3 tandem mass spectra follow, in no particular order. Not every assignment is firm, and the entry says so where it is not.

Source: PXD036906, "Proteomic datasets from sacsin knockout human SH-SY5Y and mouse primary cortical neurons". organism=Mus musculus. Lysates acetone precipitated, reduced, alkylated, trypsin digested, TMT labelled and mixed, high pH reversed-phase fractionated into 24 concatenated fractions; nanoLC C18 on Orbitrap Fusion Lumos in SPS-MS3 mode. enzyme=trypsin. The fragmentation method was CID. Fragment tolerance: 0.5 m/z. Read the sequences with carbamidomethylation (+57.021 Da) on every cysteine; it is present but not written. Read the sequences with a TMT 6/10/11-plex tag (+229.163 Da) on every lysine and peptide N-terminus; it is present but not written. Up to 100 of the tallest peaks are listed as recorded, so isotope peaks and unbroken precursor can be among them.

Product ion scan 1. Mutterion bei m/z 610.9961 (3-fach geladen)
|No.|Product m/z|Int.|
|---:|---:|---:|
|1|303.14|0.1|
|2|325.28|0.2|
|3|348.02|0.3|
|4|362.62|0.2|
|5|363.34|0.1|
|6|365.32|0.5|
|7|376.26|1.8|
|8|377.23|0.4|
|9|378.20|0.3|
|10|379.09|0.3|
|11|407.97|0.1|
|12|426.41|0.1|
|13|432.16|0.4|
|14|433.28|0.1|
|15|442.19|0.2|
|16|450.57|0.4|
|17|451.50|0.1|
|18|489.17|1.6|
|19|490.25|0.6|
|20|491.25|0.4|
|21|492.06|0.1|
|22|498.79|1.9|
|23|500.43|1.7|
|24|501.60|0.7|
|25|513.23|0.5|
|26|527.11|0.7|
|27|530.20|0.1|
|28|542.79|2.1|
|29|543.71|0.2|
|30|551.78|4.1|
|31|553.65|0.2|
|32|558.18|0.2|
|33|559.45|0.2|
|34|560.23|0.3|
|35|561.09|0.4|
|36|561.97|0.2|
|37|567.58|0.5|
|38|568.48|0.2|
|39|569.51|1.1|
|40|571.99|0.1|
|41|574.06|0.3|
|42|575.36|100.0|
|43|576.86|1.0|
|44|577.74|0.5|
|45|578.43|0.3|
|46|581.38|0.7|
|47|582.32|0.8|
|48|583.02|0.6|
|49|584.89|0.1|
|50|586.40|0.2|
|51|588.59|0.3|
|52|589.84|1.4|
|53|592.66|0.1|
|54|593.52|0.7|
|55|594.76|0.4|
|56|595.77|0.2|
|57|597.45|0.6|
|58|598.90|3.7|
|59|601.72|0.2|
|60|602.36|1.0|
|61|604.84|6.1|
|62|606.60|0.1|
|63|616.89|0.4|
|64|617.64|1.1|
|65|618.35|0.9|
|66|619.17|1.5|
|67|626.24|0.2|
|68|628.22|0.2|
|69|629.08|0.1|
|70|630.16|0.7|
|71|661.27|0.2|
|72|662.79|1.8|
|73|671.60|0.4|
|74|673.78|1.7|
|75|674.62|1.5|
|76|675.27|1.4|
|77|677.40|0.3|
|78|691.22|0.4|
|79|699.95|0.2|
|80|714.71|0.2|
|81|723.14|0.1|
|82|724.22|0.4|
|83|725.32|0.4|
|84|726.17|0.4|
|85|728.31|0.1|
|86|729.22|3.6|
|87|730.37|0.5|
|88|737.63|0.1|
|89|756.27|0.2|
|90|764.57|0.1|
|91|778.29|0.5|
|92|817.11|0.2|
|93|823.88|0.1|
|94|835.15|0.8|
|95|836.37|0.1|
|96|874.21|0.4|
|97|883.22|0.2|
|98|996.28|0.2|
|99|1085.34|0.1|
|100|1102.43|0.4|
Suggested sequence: DATLVPGLGTTSGEQR, probability 60%
Peaks accounted for: parent-H2O+++ 604.84 | y11++ 551.78 | b5 729.22 | y11-H2O++ 542.79 | b5 M+1 730.37

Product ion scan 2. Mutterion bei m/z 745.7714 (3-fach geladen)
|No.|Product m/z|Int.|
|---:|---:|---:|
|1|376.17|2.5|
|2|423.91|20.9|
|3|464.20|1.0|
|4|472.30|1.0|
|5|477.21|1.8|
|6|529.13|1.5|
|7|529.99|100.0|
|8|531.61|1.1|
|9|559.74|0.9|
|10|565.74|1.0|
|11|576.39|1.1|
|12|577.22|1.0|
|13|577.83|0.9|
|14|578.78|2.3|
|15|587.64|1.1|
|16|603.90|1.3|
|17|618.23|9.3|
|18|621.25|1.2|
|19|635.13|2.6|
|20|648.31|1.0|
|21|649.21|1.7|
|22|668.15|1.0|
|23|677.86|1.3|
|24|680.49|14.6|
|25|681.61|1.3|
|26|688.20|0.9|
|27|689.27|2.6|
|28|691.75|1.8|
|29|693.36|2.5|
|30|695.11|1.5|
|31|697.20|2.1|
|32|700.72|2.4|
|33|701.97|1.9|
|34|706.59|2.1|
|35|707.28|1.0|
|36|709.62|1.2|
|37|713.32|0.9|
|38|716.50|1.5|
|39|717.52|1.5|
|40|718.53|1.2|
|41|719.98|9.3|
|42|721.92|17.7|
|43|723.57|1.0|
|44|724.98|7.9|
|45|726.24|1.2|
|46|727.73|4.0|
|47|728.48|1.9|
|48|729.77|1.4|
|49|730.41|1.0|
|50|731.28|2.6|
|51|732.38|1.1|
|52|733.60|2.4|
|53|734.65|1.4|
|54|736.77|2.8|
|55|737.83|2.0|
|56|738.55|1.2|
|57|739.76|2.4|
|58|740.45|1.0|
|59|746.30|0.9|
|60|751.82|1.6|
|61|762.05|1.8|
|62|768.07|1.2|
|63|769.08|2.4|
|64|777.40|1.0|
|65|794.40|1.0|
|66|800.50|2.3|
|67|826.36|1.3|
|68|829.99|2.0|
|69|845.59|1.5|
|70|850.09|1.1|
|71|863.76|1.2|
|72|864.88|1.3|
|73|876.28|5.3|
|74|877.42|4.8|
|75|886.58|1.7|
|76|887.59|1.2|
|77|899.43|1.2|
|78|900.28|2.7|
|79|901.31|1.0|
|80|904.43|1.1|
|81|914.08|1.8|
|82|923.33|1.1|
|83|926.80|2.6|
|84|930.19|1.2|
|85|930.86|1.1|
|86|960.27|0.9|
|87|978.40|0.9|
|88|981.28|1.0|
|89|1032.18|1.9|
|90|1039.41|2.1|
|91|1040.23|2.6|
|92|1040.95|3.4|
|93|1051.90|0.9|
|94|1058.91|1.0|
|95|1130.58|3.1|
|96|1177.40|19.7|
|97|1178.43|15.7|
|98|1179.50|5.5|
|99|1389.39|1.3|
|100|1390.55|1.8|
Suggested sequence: SFLALDWDPDLKK, probability 99%
Peaks accounted for: y9+++ or y5++ 529.99 | y3++ 423.91 | b8 1177.40 | b8 M+1 1178.43 | y7++ 680.49 | b6 876.28 | y1 376.17 | y2 733.60 | parent-H2O+++ 739.76 | y10++ 829.99 | y2 M+1 734.65

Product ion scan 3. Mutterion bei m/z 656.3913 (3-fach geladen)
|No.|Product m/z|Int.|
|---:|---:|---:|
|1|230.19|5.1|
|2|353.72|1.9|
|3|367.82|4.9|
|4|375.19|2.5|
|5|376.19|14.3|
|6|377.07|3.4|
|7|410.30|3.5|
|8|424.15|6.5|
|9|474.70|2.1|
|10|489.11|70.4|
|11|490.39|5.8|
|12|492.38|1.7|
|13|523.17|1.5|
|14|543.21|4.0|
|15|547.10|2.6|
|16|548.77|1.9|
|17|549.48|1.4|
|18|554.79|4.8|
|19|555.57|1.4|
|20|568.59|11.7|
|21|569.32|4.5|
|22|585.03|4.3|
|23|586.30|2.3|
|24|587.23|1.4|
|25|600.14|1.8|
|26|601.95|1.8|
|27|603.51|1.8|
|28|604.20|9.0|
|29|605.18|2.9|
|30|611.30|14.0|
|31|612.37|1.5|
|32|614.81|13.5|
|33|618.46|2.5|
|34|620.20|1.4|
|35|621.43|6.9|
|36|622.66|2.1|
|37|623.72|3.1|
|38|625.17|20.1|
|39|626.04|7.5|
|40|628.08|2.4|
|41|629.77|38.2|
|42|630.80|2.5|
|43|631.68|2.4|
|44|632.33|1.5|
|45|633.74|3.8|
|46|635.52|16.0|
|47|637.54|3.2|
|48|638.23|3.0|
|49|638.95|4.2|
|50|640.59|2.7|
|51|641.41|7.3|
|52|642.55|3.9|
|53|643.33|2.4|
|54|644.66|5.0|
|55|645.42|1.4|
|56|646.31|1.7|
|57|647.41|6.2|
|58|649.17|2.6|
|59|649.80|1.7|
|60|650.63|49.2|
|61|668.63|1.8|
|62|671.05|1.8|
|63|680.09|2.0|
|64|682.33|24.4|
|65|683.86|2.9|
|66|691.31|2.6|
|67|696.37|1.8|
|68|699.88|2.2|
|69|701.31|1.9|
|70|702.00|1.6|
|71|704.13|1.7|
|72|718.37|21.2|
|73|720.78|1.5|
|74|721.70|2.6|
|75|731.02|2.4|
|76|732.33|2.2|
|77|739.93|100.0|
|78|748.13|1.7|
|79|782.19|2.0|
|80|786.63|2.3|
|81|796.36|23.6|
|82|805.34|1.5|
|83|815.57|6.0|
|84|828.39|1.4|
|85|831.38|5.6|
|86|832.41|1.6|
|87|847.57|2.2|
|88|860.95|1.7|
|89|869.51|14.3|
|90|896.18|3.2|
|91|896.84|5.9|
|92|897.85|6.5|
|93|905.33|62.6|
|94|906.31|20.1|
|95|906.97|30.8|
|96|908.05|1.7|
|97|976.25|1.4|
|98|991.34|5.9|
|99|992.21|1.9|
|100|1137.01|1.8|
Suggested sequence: FKIECLNDIK, probability 99%
Peaks accounted for: b8++ 739.93 | y2 489.11 | parent-H2O+++ 650.63 | b7++ 682.33 | b9++ or y9++ 796.36 | y4 718.37 | b6++ 625.17 | y1 376.19 | b5++ 568.59 | y3 604.20 | y6 991.34 | y5 831.38 | y3 M+1 605.18 | y3-H2O 586.30 | b3 847.57 | y6 M+1 992.21 | y5 M+1 832.41